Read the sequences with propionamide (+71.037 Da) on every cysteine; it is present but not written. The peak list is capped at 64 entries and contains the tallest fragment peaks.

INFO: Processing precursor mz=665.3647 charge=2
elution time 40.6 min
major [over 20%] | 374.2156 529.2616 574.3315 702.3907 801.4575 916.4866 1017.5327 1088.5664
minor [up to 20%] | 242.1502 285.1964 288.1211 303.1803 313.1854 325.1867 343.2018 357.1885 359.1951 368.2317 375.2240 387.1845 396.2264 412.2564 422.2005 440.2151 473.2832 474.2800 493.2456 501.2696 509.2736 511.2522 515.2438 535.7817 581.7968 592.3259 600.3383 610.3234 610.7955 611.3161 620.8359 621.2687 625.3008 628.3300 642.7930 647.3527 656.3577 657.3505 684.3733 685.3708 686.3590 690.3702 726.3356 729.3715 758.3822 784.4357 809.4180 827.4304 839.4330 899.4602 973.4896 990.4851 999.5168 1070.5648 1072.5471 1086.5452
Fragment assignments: 303.1803 [y2], 374.2156 [y3], 473.2832 [y4], 574.3315 [y5], 702.3907 [y6], 801.4575 [y7], 916.4866 [y8], 1017.5327 [y9], 509.2736 [y9++], 1088.5664 [y10], 242.1502 [b3], 313.1854 [b4], 529.2616 [b6], 628.3300 [b7], 357.1885 [y3-NH3], 684.3733 [y6-H2O], 784.4357 [y7-NH3], 899.4602 [y8-NH3], 999.5168 [y9-H2O], 1070.5648 [y10-H2O], 535.7817 [y10-H2O++], 592.3259 [y11-H2O++], 620.8359 [y12-H2O++], 396.2264 [b5-H2O], 511.2522 [b6-H2O], 610.3234 [b7-H2O], 839.4330 [b9-H2O], 501.2696 [a6], 600.3383 [a7], 656.3577 [parent-H2O++], 288.1211 [ATD internal], 387.1845 [ATDV internal]
ID: AGLATDVQTVAQR [0.99]
Molecular formula: C55H96N18O20
Precursor error: +7.5 ppm
Intensity explained: 79%
Neutral mass: 1328.715 Da
Order not shown by the fragments: A1-L3, Q12-R13

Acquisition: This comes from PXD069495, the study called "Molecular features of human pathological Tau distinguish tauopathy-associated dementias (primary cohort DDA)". The biological source of the sample is Homo sapiens. Recorded for this sample: material: cerebral cortex; clinical group: Alzheimer disease; extract: sarkosyl-insoluble fraction. The sample was digested using trypsin. Acquisition was done on timsTOF Pro.